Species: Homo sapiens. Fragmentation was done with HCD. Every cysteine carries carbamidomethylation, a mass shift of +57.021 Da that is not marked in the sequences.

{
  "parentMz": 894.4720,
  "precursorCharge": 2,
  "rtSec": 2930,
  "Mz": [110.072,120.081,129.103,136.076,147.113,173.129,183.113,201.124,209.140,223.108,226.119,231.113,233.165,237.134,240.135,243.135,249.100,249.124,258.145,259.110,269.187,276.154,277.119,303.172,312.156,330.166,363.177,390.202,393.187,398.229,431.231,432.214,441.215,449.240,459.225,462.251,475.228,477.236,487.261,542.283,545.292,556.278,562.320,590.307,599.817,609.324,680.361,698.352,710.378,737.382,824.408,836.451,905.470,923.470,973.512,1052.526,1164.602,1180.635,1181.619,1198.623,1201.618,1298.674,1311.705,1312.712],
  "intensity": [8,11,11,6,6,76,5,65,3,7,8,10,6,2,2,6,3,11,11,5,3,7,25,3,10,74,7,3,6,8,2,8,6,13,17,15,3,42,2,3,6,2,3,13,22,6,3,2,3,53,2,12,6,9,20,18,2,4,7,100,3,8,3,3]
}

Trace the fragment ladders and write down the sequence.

The neutral mass is 1786.929 Da for the 2+ precursor at m/z 894.4720.

y series, read from the C-terminus, beginning at water plus a proton (19.018):
y1 147.113: +128.095 = K
y2 276.154: +129.041 = E
y(n) 462.251: +186.097 = possibly W, or S + V (order not shown)
y(n) 609.324: +147.073 = F
y(n) 680.361: +71.037 = A
y(n) 737.382: +57.021 = G
y(n) 836.451: +99.069 = V
y(n) 973.512: +137.061 = H
y(n) 1198.623: +225.111 = possibly P + Q (order not shown)
y(n) 1311.705: +113.082 = L/I
Difference between MH+ and the last y ion: 476.23 = a gap of unknown composition

b series, reading in from the N-terminus, initial value a proton (1.007):
b2 201.124: +200.117 = possibly L/I + S, or T + V (order not shown)
b3 330.166: +129.042 = E
b4 477.236: +147.070 = F

Sequence with mass gaps: [200.117]EFL[225.111]HVGAF[186.097]EK. L stands for leucine or isoleucine, which have the same mass.

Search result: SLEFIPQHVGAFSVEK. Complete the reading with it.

200.117: SL, 200.116 by calculation
225.111: PQ, 225.111 by calculation
186.097: SV, 186.100 by calculation
The whole peptide comes to 1786.925 Da, against 1786.929 measured.

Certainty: high, 99%
Marked peaks:
y11: 1198.62
a2: 173.13
b3: 330.17
b2: 201.12
y7: 737.38
b4: 477.24
int. EF: 277.12
y11^2: 599.82
y9: 973.51
b4-18: 459.23
y4: 462.25
a4: 449.24
int. PQHVGA: 590.31
y8: 836.45
F immonium: 120.08
int. EF-28: 249.12
y2-18: 258.15
y1-18: 129.10
b3-18: 312.16
H immonium: 110.07
int. PQ: 226.12
int. PQH: 363.18
y2: 276.15
int. LE: 243.14
y5: 609.32
y1: 147.11
b2-18: 183.11
int. EF-18: 259.11
y6: 680.36
y12 M+1: 1312.71
int. LEF: 390.20
int. HV-28: 209.14
y10-18^2: 542.28
y12: 1311.71
y9^2: 487.26
int. HV: 237.13
b13-18^2: 698.35